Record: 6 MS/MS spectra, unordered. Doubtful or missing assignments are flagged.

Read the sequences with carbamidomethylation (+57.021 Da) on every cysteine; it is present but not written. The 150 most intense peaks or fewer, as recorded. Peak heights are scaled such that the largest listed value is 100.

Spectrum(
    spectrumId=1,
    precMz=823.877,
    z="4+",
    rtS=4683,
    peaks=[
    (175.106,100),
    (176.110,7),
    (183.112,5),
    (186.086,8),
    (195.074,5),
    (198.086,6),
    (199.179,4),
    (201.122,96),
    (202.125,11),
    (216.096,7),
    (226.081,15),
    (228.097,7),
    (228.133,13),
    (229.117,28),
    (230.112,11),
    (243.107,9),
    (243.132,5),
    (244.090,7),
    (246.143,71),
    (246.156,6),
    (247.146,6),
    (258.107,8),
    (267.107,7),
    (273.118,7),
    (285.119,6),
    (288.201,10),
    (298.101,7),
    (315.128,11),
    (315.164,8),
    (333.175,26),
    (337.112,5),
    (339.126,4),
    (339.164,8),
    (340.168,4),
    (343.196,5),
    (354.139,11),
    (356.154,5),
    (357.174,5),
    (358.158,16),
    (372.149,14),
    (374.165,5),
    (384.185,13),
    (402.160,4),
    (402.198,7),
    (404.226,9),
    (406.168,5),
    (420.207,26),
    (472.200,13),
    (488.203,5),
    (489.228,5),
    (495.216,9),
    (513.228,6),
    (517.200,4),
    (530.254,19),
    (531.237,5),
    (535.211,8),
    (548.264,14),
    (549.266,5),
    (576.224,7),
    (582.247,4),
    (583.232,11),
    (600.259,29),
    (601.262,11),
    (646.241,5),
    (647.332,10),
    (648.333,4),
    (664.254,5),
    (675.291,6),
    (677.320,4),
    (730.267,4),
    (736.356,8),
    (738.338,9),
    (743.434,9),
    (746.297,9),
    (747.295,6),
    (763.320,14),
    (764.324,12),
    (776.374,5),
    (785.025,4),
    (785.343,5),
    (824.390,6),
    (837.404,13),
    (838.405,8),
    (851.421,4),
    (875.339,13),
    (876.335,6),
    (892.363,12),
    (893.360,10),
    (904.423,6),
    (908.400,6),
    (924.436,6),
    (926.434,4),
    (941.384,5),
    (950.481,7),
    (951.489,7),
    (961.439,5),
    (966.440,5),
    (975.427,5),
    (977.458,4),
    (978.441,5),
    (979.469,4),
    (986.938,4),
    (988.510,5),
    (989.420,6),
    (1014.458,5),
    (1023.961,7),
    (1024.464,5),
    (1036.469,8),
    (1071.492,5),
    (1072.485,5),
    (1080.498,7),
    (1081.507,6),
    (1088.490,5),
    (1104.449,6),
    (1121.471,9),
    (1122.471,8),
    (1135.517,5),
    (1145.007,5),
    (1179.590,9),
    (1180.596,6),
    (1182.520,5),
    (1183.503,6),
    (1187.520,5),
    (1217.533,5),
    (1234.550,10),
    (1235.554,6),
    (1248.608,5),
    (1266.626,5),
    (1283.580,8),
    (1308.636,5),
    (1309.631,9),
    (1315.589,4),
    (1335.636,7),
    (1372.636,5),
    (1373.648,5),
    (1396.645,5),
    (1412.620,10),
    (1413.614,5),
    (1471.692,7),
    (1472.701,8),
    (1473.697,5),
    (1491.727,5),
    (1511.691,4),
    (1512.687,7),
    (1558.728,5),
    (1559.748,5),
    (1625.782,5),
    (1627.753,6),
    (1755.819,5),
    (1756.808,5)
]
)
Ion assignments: none
Peptide call: none found
Neutral mass: 3291.479 Da

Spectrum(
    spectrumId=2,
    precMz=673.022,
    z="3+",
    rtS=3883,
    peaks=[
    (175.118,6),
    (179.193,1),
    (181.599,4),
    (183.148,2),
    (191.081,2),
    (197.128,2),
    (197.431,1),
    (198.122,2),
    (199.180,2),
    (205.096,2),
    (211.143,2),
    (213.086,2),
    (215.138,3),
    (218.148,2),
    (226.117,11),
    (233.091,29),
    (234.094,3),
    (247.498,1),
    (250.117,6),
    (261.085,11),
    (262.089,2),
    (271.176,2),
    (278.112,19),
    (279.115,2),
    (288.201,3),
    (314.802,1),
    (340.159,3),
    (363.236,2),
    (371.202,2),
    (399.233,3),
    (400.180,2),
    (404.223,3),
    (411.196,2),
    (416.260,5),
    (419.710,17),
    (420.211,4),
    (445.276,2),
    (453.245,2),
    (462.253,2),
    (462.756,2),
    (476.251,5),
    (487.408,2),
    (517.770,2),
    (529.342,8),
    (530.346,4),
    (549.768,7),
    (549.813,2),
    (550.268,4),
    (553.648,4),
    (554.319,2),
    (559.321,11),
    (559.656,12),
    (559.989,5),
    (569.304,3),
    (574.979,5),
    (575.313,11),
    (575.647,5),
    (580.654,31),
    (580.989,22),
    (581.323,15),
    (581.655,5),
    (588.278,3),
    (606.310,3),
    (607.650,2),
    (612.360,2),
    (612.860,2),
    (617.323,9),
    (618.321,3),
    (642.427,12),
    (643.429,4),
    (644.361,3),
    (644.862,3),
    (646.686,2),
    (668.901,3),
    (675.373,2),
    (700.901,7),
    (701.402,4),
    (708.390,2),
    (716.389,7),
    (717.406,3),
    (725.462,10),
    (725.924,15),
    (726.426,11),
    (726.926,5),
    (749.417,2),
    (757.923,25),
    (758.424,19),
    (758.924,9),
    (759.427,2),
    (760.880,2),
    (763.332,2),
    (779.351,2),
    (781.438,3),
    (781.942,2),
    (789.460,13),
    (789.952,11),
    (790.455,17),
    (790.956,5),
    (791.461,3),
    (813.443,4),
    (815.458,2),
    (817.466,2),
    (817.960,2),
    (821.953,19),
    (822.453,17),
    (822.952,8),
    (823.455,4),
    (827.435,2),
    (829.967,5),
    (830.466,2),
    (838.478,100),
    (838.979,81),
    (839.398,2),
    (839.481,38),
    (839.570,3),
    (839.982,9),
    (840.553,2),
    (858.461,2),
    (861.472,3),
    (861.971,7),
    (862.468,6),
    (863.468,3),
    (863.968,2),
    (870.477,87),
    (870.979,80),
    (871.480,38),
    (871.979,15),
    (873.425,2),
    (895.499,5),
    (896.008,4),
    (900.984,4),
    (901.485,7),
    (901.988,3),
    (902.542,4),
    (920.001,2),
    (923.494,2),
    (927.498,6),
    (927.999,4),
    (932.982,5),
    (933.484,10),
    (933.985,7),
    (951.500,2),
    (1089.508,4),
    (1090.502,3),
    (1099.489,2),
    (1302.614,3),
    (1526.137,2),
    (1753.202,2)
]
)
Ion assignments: y1 = 175.118, y2 = 288.201, y3 = 416.260, y4 = 529.342, y5 = 642.427, y6 = 789.460, y7 = 902.542, y10^2+ = 644.361, y11^2+ = 700.901, y12^2+ = 757.923, y13^2+ = 821.953, y14^2+ = 870.477, y14^3+ = 580.654, y15^2+ = 927.498, b2 = 278.112, y2-NH3 = 271.176, y3-NH3 = 399.233, y6-CH4SO = 725.462, y10-CH4SO^2+ = 612.360, y11-CH4SO^2+ = 668.901, y12-CH4SO^2+ = 725.924, y13-CH4SO^2+ = 789.952, y13-NH3^2+ = 813.443, y14-CH4SO^2+ = 838.478, y14-H2O^2+ = 861.472, y14-NH3^2+ = 861.971, y15-CH4SO^2+ = 895.499, b2-NH3 = 261.085, a2 = 250.117, NPQ internal = 340.159, PQNI internal = 453.245, b2-NH3 13C = 262.089, b2 13C = 279.115, y4 13C = 530.346, y14^3+ 13C = 580.989, y14^3+ 13C2 = 581.323, y14^3+ 13C3 = 581.655, y10-CH4SO^2+ 13C = 612.860, y5 13C = 643.429, y10^2+ 13C = 644.862, y11^2+ 13C = 701.402, y12-CH4SO^2+ 13C = 726.426, y12-CH4SO^2+ 13C2 = 726.926, y12^2+ 13C = 758.424, y12^2+ 13C2 = 758.924, y12^2+ 13C3 = 759.427, y13-CH4SO^2+ 13C = 790.455, y13-CH4SO^2+ 13C2 = 790.956, y13-CH4SO^2+ 13C3 = 791.461, y13^2+ 13C = 822.453, y13^2+ 13C2 = 822.952, y13^2+ 13C3 = 823.455, y14-CH4SO^2+ 13C = 838.979, y14-CH4SO^2+ 13C2 = 839.481, y14-CH4SO^2+ 13C3 = 839.982, y14-NH3^2+ 13C = 862.468, y14^2+ 13C = 870.979, y14^2+ 13C2 = 871.480, y14^2+ 13C3 = 871.979, y15-CH4SO^2+ 13C = 896.008, y15^2+ 13C = 927.999
Peptide call: YNPQNIRNDIM[Oxidation]LLQLR, 99%
Calculated monoisotopic mass: 2016.0575 Da
Neutral mass: 2016.044 Da
Cleavage: one end was not made by the enzyme

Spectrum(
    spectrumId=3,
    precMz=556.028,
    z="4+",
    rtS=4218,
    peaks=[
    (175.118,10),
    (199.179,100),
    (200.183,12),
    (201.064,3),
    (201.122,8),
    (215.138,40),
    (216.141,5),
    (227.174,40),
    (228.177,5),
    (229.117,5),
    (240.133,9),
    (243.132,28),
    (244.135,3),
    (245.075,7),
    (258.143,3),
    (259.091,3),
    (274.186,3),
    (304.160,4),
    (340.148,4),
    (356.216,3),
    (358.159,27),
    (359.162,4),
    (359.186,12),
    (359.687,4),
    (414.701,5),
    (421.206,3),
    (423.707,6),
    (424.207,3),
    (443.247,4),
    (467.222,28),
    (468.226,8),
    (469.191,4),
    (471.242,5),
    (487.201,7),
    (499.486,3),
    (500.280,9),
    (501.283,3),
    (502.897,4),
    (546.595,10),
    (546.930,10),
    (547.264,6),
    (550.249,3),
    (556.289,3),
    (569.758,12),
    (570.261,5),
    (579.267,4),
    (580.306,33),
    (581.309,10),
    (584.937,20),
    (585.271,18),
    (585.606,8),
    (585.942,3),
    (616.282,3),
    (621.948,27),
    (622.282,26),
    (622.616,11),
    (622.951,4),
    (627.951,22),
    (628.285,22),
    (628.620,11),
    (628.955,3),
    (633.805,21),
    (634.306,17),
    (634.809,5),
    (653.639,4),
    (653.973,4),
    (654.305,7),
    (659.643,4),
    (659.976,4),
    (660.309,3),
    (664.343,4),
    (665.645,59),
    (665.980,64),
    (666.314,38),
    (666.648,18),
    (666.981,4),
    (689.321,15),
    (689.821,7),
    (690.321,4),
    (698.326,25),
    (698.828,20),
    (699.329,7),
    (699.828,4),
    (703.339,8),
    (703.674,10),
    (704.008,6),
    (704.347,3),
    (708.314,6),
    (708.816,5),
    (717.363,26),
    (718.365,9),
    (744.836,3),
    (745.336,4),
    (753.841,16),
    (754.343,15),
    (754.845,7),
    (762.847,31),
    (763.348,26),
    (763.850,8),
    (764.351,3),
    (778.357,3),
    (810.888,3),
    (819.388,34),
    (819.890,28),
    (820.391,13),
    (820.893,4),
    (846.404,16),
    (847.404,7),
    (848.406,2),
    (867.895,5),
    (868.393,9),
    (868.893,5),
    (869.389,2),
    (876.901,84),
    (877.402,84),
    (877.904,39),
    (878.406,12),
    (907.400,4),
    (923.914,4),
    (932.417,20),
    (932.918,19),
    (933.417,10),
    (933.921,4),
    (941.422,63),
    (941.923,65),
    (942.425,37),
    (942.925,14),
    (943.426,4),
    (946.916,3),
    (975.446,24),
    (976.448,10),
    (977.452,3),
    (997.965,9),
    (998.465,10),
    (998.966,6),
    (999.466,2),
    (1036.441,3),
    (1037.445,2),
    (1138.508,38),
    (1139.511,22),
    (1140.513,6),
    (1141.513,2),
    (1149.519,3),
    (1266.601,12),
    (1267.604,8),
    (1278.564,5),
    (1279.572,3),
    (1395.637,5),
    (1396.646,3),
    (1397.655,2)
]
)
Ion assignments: y1 = 175.118, y2 = 304.160, y3 = 467.222, y4 = 580.306, y5 = 717.363, y5^2+ = 359.186, y6 = 846.404, y6^2+ = 423.707, y7 = 975.446, y8 = 1138.508, y8^2+ = 569.758, y9 = 1266.601, y9^2+ = 633.805, y10 = 1395.637, y10^2+ = 698.326, y11^2+ = 762.847, y12^2+ = 819.388, y12^3+ = 546.595, y13^2+ = 876.901, y13^3+ = 584.937, y14^2+ = 941.422, y14^3+ = 627.951, y15^2+ = 997.965, y15^3+ = 665.645, y15^4+ = 499.486, y16^3+ = 703.339, b2 = 227.174, y6-H2O^2+ = 414.701, y10-H2O^2+ = 689.321, y11-H2O^2+ = 753.841, y13-H2O^2+ = 867.895, y13-NH3^2+ = 868.393, y14-H2O^2+ = 932.417, a2 = 199.179, DL-CO internal = 201.122, LE-CO internal = 215.138, DL internal = 229.117, EK-H2O internal = 240.133, LE internal = 243.132, ED internal = 245.075, EK internal = 258.143, EE internal = 259.091, LED-H2O internal = 340.148, LLE internal = 356.216, LED internal = 358.159, EKY internal = 421.206, LLED internal = 471.242, EDLE internal = 487.201, EEKY internal = 550.249, a2 13C = 200.183, LE-CO internal 13C = 216.141, b2 13C = 228.177, LE internal 13C = 244.135, LED internal 13C = 359.162, y5^2+ 13C = 359.687, y6^2+ 13C = 424.207, y3 13C = 468.226, y12^3+ 13C = 546.930, y12^3+ 13C2 = 547.264, y8^2+ 13C = 570.261, y4 13C = 581.309, y13^3+ 13C = 585.271, y13^3+ 13C2 = 585.606, y13^3+ 13C3 = 585.942, y14^3+ 13C = 628.285, y14^3+ 13C2 = 628.620, y14^3+ 13C3 = 628.955, y9^2+ 13C = 634.306, y9^2+ 13C2 = 634.809, y15^3+ 13C = 665.980, y15^3+ 13C2 = 666.314, y15^3+ 13C3 = 666.648, y10-H2O^2+ 13C = 689.821, y10-H2O^2+ 13C2 = 690.321, y10^2+ 13C = 698.828, y10^2+ 13C2 = 699.329, y10^2+ 13C3 = 699.828, y16^3+ 13C = 703.674, y16^3+ 13C2 = 704.008, y16^3+ 13C3 = 704.347, y5 13C = 718.365, y11-H2O^2+ 13C = 754.343, y11-H2O^2+ 13C2 = 754.845, y11^2+ 13C = 763.348, y11^2+ 13C2 = 763.850, y11^2+ 13C3 = 764.351, y12^2+ 13C = 819.890, y12^2+ 13C2 = 820.391, y12^2+ 13C3 = 820.893, y6 13C = 847.404, y6 13C2 = 848.406, y13-NH3^2+ 13C = 868.893, y13-NH3^2+ 13C2 = 869.389, y13^2+ 13C = 877.402, y13^2+ 13C2 = 877.904, y13^2+ 13C3 = 878.406, y14-H2O^2+ 13C = 932.918, y14-H2O^2+ 13C2 = 933.417, y14-H2O^2+ 13C3 = 933.921, y14^2+ 13C = 941.923, y14^2+ 13C2 = 942.425, y14^2+ 13C3 = 942.925, y7 13C = 976.448, y7 13C2 = 977.452, y15^2+ 13C = 998.465, y15^2+ 13C2 = 998.966, y15^2+ 13C3 = 999.466, y8 13C = 1139.511, y8 13C2 = 1140.513, y8 13C3 = 1141.513, y9 13C = 1267.604, y10 13C = 1396.646, y10 13C2 = 1397.655
Peptide call: LLLEDLEEKYEEHLYER, 75% or another sequence or form, 25%
Neutral mass: 2220.083 Da

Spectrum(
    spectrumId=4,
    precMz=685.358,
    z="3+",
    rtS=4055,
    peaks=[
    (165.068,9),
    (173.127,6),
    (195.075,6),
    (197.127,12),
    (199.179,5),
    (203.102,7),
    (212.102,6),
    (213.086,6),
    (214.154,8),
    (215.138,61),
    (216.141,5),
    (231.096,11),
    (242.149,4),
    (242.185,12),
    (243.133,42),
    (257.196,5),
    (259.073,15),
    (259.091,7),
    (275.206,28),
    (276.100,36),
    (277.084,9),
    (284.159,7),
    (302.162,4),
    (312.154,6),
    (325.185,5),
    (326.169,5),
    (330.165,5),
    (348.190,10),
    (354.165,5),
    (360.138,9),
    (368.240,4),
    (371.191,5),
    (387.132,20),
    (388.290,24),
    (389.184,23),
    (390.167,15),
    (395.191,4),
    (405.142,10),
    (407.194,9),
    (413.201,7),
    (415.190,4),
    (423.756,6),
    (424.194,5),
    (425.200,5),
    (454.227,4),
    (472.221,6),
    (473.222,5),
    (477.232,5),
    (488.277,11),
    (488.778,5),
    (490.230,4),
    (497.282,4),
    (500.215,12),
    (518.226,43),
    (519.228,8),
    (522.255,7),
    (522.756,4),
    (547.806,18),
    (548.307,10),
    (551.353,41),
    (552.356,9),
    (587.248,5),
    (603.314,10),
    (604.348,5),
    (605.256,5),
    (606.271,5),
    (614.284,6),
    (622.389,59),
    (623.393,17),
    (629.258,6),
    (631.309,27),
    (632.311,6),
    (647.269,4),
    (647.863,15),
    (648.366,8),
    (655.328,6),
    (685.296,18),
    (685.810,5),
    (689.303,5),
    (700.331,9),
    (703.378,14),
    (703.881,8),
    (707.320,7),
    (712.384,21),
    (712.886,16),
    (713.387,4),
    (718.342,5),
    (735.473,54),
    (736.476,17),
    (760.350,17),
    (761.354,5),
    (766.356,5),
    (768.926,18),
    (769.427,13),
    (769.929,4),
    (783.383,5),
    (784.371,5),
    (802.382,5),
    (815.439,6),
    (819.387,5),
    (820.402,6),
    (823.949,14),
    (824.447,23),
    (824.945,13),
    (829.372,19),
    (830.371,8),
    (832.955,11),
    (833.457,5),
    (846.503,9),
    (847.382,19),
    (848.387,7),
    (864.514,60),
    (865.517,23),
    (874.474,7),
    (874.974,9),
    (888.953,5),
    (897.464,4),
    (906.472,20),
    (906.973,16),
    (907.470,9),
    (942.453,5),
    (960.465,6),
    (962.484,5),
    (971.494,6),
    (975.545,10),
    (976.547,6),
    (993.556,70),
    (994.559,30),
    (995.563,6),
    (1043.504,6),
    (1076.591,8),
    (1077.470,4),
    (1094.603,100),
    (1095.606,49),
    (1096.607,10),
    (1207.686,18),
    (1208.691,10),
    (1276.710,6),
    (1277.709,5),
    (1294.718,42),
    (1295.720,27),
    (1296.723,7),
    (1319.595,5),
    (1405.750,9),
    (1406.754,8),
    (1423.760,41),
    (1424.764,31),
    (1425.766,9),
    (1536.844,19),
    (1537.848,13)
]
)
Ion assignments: y2 = 275.206, y3 = 388.290, y4 = 551.353, y5 = 622.389, y6 = 735.473, y6^2+ = 368.240, y7 = 864.514, y8 = 993.556, y8^2+ = 497.282, y9 = 1094.603, y9^2+ = 547.806, y10 = 1207.686, y10^2+ = 604.348, y11 = 1294.718, y11^2+ = 647.863, y12 = 1423.760, y12^2+ = 712.384, y13 = 1536.844, y13^2+ = 768.926, y14^2+ = 832.955, y15^2+ = 906.472, b2 = 243.133, b3 = 390.167, b4 = 518.226, b5 = 631.309, b6 = 760.350, b7 = 847.382, b8 = 960.465, b11 = 1319.595, y2-H2O = 257.196, y7-H2O = 846.503, y7-H2O^2+ = 423.756, y8-H2O = 975.545, y8-H2O^2+ = 488.277, y9-H2O = 1076.591, y11-H2O = 1276.710, y12-H2O = 1405.750, y12-H2O^2+ = 703.378, y14-H2O^2+ = 823.949, y14-NH3^2+ = 824.447, y15-CH4SO^2+ = 874.474, y15-H2O^2+ = 897.464, y16-NH3^2+ = 962.484, b3-CH4SO = 326.169, b4-CH4SO = 454.227, b4-H2O = 500.215, b5-NH3 = 614.284, b7-CH4SO = 783.383, b7-H2O = 829.372, b8-H2O = 942.453, b9-H2O = 1043.504, a2 = 215.138, a4 = 490.230, a5 = 603.314, a7 = 819.387, TE-CO internal = 203.102, TE-H2O internal = 213.086, QI-CO internal = 214.154, TE internal = 231.096, QI internal = 242.149, LK internal = 242.185, EM[Oxidation]-H2O internal = 259.073, EE internal = 259.091, M[Oxidation]Q internal = 276.100, EM[Oxidation] internal = 277.084, IES-H2O internal = 312.154, IES internal = 330.165, LAY internal = 348.190, TEE internal = 360.138, QIE internal = 371.191, EM[Oxidation]Q-H2O internal = 387.132, M[Oxidation]QI internal = 389.184, EM[Oxidation]Q internal = 405.142, LTEE internal = 473.222, ELAY internal = 477.232, a2 13C = 216.141, y8-H2O^2+ 13C = 488.778, b4 13C = 519.228, y9^2+ 13C = 548.307, y4 13C = 552.356, y5 13C = 623.393, b5 13C = 632.311, y11^2+ 13C = 648.366, y12-H2O^2+ 13C = 703.881, y12^2+ 13C = 712.886, y12^2+ 13C2 = 713.387, y6 13C = 736.476, b6 13C = 761.354, y13^2+ 13C = 769.427, y13^2+ 13C2 = 769.929, y14-NH3^2+ 13C = 824.945, b7-H2O 13C = 830.371, y14^2+ 13C = 833.457, b7 13C = 848.387, y7 13C = 865.517, y15-CH4SO^2+ 13C = 874.974, y15^2+ 13C = 906.973, y15^2+ 13C2 = 907.470, y8-H2O 13C = 976.547, y8 13C = 994.559, y8 13C2 = 995.563, y9 13C = 1095.606, y9 13C2 = 1096.607, y10 13C = 1208.691, y11-H2O 13C = 1277.709, y11 13C = 1295.720, y11 13C2 = 1296.723, y12-H2O 13C = 1406.754, y12 13C = 1424.764, y12 13C2 = 1425.766, y13 13C = 1537.848
Peptide call: LEM[Oxidation]QIESLTEELAYLKK, 99%
Calculated monoisotopic mass: 2053.0653 Da
Neutral mass: 2053.052 Da
Cleavage: one end was not made by the enzyme

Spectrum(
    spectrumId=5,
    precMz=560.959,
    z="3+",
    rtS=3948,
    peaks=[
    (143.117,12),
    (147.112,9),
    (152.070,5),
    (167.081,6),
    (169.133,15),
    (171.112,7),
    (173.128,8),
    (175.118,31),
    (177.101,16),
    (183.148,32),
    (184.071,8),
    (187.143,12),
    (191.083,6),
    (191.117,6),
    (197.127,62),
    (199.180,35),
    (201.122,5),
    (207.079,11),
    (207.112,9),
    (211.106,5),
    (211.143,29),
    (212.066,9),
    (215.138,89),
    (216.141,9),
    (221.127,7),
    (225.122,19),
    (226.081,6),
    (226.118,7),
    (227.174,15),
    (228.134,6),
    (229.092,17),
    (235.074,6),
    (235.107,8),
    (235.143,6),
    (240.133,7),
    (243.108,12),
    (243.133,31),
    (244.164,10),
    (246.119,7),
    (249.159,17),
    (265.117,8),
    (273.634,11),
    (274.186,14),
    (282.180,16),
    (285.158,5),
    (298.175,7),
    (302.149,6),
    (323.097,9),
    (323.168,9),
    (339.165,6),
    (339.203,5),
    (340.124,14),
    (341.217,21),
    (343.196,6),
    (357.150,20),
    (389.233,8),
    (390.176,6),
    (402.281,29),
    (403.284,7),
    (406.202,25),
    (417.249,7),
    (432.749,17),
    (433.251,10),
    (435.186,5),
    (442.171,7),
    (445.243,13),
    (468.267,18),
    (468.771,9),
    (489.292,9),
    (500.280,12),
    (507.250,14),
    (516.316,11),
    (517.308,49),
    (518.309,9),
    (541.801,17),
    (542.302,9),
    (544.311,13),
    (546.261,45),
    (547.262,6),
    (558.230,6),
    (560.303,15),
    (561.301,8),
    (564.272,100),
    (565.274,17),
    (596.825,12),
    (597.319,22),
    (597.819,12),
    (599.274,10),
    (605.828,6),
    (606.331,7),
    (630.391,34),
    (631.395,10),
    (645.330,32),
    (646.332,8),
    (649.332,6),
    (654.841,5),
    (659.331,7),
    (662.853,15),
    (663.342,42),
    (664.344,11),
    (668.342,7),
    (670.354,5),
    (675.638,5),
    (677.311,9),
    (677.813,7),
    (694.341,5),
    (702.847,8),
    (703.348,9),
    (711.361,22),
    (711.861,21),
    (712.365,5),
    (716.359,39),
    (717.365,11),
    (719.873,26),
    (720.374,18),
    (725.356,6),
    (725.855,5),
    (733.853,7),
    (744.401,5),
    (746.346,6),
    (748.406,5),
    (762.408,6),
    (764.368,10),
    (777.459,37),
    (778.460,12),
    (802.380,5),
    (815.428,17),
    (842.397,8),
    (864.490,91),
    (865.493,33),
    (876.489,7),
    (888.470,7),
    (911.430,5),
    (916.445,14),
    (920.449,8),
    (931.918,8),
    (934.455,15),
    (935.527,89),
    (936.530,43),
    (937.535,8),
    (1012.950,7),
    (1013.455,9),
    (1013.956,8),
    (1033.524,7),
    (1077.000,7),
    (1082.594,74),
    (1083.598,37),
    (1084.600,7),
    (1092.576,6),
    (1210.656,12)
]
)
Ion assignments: y1 = 175.118, y2 = 274.186, y3 = 402.281, y4 = 517.308, y5 = 630.391, y6 = 777.459, y6^2+ = 389.233, y7 = 864.490, y7^2+ = 432.749, y8 = 935.527, y8^2+ = 468.267, y9 = 1082.594, y9^2+ = 541.801, y10 = 1210.656, y10^2+ = 605.828, y11^2+ = 662.853, y12^2+ = 719.873, b2 = 243.133, b5 = 599.274, b6 = 746.346, y4-NH3 = 500.280, y10-H2O^2+ = 596.825, y10-NH3^2+ = 597.319, y12-NH3^2+ = 711.361, b2-H2O = 225.122, b3-H2O = 339.165, a2 = 215.138, SF-CO internal = 207.112, LN internal = 228.134, NN internal = 229.092, SF internal = 235.107, NQ internal = 243.108, DKV internal = 343.196, NNQ internal = 357.150, NQF internal = 390.176, a2 13C = 216.141, y3 13C = 403.284, y7^2+ 13C = 433.251, y8^2+ 13C = 468.771, y4 13C = 518.309, y9^2+ 13C = 542.302, y10-NH3^2+ 13C = 597.819, y10^2+ 13C = 606.331, y5 13C = 631.395, y12-NH3^2+ 13C = 711.861, y12-NH3^2+ 13C2 = 712.365, y12^2+ 13C = 720.374, y6 13C = 778.460, y7 13C = 865.493, y8 13C = 936.530, y8 13C2 = 937.535, y9 13C = 1083.598, y9 13C2 = 1084.600
Peptide call: [Formyl]-TLNNQFASFIDKVR, 45% or T[Formyl]LNNQFASFIDKVR, 40% or another sequence or form, 15%
Neutral mass: 1679.855 Da

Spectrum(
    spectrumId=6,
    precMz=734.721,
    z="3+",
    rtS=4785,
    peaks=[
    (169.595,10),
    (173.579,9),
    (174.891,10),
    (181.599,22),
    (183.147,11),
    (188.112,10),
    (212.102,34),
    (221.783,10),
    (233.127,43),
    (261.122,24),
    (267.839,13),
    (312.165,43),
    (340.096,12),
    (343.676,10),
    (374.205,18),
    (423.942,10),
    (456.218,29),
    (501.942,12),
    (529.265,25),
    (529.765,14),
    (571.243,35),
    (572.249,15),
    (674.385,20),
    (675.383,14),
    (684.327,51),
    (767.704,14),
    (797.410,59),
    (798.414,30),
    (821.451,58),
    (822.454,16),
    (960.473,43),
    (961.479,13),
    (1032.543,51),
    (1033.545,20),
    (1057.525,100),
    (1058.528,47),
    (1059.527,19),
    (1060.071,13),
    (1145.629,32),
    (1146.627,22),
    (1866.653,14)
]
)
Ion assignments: y2 = 312.165, y4 = 456.218, y5 = 571.243, y6 = 684.327, y7 = 797.410, y8 = 960.473, y9 = 1057.525, y9^2+ = 529.265, b6 = 674.385, b7 = 821.451, b9 = 1032.543, b10 = 1145.629, PN internal = 212.102, PY-CO internal = 233.127, PY internal = 261.122, LPY internal = 374.205, y9^2+ 13C = 529.765, y5 13C = 572.249, b6 13C = 675.383, y7 13C = 798.414, b7 13C = 822.454, y8 13C = 961.479, b9 13C = 1033.545, y9 13C = 1058.528, y9 13C2 = 1059.527, b10 13C = 1146.627
Peptide call: FKLGLDFPNLPYLIDGSHK[Formyl], 90%
Calculated monoisotopic mass: 2201.1521 Da
Neutral mass: 2201.141 Da

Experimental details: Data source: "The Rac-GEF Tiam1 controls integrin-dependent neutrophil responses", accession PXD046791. This sample is of Mus musculus origin. Recorded for this sample: material: neutrophils; treatment: fMLP; bait GST-Rac1-G15A; extract: GST-Rac1-G15A pull-down, high-pH reversed-phase fractions. For digestion, trypsin was used. Mass spectrometer Orbitrap Fusion Lumos, fragmentation HCD.